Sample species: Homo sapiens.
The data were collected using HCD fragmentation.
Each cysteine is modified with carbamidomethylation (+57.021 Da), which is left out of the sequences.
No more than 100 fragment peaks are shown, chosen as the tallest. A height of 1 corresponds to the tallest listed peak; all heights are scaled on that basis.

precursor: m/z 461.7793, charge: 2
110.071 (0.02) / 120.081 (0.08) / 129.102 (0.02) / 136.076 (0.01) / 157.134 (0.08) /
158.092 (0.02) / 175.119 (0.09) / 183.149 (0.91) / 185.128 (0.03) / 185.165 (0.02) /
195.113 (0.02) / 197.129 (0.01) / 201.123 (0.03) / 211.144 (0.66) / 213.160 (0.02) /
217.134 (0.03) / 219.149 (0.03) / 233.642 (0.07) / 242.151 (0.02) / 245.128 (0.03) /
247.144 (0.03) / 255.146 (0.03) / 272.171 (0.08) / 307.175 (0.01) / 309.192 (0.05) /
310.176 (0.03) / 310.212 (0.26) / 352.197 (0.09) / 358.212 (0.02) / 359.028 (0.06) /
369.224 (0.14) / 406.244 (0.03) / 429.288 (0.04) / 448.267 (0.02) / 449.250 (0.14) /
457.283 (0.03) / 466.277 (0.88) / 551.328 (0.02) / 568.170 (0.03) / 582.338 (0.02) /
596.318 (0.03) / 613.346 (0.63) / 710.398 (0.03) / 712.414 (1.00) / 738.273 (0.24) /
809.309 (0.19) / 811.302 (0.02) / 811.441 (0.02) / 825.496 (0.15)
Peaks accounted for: immonium F (120.081), y1-NH3 (158.092), y1 (175.119), a2 (183.149), int. IV-CO (185.165), int. PP (195.113), b2 (211.144), int. IV (213.160), int. FP-CO (217.134), int. VF-CO (219.149), y4^2 (233.642), int. FP (245.128), int. VF (247.144), y2-NH3 (255.146), y2 (272.171), y5^2 (307.175), b3 (310.212), y3-NH3 (352.197), y3 (369.224), a4 (429.288), y4-H2O (448.267), y4-NH3 (449.250), b4 (457.283), y4 (466.277), y5-NH3 (596.318), y5 (613.346), y6 (712.414), y7 (825.496)
Hits:
#1 PIVFPPPR (99%)
Modified residues: none
Monoisotopic mass: 921.5436 Da
Error: +0.5 ppm
Protein: Testis-specific Y-encoded-like protein 6 (TSPYL6, Q8N831)